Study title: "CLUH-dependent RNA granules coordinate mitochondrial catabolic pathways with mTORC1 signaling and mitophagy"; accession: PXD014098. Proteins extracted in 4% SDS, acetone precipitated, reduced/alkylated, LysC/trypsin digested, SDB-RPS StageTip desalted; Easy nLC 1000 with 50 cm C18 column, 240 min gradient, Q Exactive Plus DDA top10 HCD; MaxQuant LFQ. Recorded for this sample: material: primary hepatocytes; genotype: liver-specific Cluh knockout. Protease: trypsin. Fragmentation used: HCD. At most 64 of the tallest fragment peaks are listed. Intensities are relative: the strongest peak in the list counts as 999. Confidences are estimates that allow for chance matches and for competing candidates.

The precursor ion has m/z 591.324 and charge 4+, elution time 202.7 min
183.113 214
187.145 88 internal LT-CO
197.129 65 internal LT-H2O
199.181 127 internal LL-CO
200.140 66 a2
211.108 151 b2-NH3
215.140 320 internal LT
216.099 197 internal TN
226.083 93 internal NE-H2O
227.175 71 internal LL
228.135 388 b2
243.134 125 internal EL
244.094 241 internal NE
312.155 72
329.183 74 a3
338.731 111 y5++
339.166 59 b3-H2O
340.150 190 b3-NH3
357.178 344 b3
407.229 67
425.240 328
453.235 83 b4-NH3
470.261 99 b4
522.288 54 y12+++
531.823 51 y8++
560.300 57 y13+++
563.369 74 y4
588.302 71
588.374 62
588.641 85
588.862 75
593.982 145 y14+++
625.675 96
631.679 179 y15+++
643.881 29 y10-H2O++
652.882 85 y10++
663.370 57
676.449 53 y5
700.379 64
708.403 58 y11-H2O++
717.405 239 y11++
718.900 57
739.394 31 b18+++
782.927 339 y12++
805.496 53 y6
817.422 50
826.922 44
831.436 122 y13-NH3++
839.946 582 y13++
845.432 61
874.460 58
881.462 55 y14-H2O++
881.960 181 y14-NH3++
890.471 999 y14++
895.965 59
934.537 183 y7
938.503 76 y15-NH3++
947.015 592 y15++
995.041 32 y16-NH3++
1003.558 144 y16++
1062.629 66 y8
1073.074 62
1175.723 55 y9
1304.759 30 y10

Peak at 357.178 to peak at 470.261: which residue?
The difference is 113.083, which corresponds to leucine or isoleucine (L/I), residue mass 113.084.

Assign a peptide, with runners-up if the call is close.
LNELLTNMEELKEEIRFLK
Chance of being right: 0.99